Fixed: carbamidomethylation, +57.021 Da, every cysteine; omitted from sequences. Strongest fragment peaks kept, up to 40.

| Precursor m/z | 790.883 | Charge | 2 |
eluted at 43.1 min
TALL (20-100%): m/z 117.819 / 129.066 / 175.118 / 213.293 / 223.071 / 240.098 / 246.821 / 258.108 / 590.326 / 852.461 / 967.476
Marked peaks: 240.098 -> b2-H2O, 590.326 -> y6, 967.476 -> y9, 258.108 -> b2, 852.461 -> y8, 175.118 -> y1
Best match: EQVEQDYVASTGVR
Confidence: fairly confident
Molecular formula: C66H105N19O26
Bonds covered: 5 of 13
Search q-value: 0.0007
Order taken from the database: E1-Q2, V3-Q5, Y7-V8, A9-V13

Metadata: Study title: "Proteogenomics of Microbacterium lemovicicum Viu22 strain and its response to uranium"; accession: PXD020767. The sample was taken from Microbacterium sp. LEw-1055. Sample conditions: strain: Viu22. Protease used: trypsin. The experiment used Q Exactive HF as its mass spectrometer.